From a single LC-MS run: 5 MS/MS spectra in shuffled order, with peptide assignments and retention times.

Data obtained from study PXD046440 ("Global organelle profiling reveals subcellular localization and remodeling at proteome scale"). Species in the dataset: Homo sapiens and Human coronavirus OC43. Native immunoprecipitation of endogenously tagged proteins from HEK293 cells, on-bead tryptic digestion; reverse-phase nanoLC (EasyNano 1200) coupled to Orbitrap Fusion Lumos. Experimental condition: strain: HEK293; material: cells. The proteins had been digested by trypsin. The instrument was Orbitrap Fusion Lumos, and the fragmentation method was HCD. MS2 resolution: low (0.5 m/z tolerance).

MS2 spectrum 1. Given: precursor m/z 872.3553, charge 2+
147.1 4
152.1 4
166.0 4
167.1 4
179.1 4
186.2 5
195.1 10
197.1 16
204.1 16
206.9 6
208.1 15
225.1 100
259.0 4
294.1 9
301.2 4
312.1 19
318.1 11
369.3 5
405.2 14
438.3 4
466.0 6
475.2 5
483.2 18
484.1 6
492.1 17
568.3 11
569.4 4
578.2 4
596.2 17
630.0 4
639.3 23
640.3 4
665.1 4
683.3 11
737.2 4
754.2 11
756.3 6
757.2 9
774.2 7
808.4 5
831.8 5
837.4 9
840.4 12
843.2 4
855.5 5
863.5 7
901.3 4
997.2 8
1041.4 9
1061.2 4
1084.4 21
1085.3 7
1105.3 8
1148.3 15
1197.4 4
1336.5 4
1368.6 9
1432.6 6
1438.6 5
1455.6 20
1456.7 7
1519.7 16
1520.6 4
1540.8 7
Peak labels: 147.1 = y_1, 186.2 = y_2-18, 197.1 = a_2, 204.1 = y_2, 206.9 = b_2-18, 225.1 = b_2, 294.1 = b_3-18, 301.2 = y_3-17, 312.1 = b_3, 318.1 = y_3, 369.3 = b_4, 405.2 = y_4, 475.2 = y_5-17, 483.2 = b_5, 484.1 = b_5 13C, 492.1 = y_5, 568.3 = a_6, 578.2 = b_6-18, 596.2 = b_6, 639.3 = y_6, 640.3 = y_6 13C, 683.3 = b_7, 754.2 = y_7, 843.2 = b_8, 863.5 = parent-18^2, 901.3 = y_8, 1061.2 = y_9, 1105.3 = b_10, 1148.3 = y_10, 1432.6 = y_13, 1519.7 = y_14, 1520.6 = y_14 13C
Top candidate: SHSGNISC[Carbamidomethyl]M[Oxidation]DFSSNGK
Confidence in the match: secure, 99%
Recorded at 13.3 min

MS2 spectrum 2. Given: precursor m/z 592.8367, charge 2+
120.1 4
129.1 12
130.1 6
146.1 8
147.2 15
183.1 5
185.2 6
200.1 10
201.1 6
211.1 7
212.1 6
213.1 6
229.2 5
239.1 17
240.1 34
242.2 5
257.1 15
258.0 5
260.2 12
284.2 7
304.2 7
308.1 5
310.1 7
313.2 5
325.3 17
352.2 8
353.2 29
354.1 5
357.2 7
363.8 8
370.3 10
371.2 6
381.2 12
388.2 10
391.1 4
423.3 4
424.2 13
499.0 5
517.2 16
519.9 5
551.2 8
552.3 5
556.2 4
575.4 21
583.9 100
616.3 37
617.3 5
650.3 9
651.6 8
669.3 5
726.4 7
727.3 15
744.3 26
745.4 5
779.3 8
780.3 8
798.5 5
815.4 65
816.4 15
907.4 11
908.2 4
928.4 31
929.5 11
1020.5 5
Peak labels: 129.1 = y_1-18, 147.2 = y_1, 229.2 = a_2, 239.1 = b_2-18, 240.1 = b_2-17, 242.2 = y_2-18, 257.1 = b_2, 260.2 = y_2, 352.2 = b_3-18, 353.2 = b_3-17, 354.1 = b_3-17 13C, 370.3 = b_3, 388.2 = y_3, 423.3 = b_4-18, 424.2 = b_4-17, 517.2 = y_4, 551.2 = b_5-18, 583.9 = parent-18^2, 616.3 = y_5, 617.3 = y_5 13C, 650.3 = b_6-18, 726.4 = y_6-18, 727.3 = y_6-17, 744.3 = y_6, 745.4 = y_6 13C, 779.3 = b_7-18, 780.3 = b_7-17, 798.5 = y_7-17, 815.4 = y_7, 816.4 = y_7 13C, 907.4 = b_8-18, 908.2 = b_8-18 13C, 928.4 = y_8, 929.5 = y_8 13C, 1020.5 = b_9-18
Top candidate: QQIAQVEQLK
Confidence in the match: secure, 99%
Recorded at 23.4 min

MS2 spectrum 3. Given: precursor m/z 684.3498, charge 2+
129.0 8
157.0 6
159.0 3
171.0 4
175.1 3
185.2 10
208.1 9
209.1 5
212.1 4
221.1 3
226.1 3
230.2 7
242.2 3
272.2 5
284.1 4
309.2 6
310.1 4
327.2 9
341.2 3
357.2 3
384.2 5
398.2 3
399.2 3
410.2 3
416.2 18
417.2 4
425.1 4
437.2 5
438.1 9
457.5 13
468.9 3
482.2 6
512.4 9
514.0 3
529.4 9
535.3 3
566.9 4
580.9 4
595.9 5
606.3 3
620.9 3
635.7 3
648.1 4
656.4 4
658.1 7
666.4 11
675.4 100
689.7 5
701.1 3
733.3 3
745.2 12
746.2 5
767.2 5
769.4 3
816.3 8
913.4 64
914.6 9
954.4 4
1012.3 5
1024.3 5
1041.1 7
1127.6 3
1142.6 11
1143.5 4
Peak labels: 157.0 = y_1-18, 175.1 = y_1, 208.1 = b_2-18, 226.1 = b_2, 309.2 = b_3-18, 327.2 = b_3, 398.2 = y_4-18, 416.2 = y_4, 417.2 = y_4 13C, 437.2 = b_4-18, 438.1 = b_4-17, 457.5 = y_9^2, 512.4 = y_10-18^2 or y_5-17, 529.4 = y_5, 535.3 = b_5-17, 606.3 = b_6-17, 675.4 = parent-18^2, 745.2 = y_7, 746.2 = y_7 13C, 816.3 = y_8, 913.4 = y_9, 914.6 = y_9 13C, 1142.6 = y_11, 1143.5 = y_11 13C
Top candidate: QPTQPASELPSGR
Confidence in the match: secure, 99%
Recorded at 19.6 min

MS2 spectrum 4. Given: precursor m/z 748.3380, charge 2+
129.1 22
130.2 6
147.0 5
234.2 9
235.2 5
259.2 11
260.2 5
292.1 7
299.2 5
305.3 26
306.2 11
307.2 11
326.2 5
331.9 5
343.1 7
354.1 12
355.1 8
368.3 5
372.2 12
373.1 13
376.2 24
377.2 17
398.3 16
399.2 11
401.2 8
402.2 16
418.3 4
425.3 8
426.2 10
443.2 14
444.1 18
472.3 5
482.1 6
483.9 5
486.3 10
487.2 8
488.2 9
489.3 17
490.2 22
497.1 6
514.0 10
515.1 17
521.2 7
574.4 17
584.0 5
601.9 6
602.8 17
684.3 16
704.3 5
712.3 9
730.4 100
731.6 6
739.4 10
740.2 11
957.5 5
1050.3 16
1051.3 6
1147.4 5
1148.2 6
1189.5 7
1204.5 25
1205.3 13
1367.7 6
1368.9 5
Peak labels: 129.1 = y_1-18, 147.0 = y_1, 292.1 = b_2, 307.2 = y_2, 331.9 = b_3-17, 515.1 = a_5, 574.4 = y_9^2, 602.8 = y_10^2, 684.3 = y_11^2, 739.4 = parent-18^2, 1050.3 = y_8, 1051.3 = y_8 13C, 1147.4 = y_9, 1189.5 = b_10, 1204.5 = y_10, 1205.3 = y_10 13C, 1367.7 = y_11, 1368.9 = y_11 13C
Top candidate: KYGPPQTC[Carbamidomethyl]EQC[Carbamidomethyl]K
Confidence in the match: secure, 99%
Recorded at 9.1 min

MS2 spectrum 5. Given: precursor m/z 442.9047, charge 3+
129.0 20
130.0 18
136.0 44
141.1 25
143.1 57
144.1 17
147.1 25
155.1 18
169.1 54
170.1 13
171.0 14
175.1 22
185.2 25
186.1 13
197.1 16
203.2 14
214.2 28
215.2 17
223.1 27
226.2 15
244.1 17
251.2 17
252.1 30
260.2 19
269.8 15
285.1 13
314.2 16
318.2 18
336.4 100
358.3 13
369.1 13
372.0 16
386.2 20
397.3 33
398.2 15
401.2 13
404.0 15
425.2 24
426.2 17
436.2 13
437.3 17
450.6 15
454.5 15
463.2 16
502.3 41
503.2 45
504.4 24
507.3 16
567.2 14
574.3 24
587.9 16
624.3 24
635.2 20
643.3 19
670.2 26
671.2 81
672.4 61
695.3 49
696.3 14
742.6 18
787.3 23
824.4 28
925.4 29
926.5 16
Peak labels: 147.1 = y_1, 214.2 = b_2, 260.2 = y_2, 397.3 = y_3, 463.2 = y_8^2, 503.2 = b_5, 624.3 = y_5, 695.3 = y_6, 696.3 = y_6 13C, 824.4 = y_7, 925.4 = y_8, 926.5 = y_8 13C
Top candidate: VNSTTEANIHLK
Confidence in the match: secure, 99%
Recorded at 15.9 min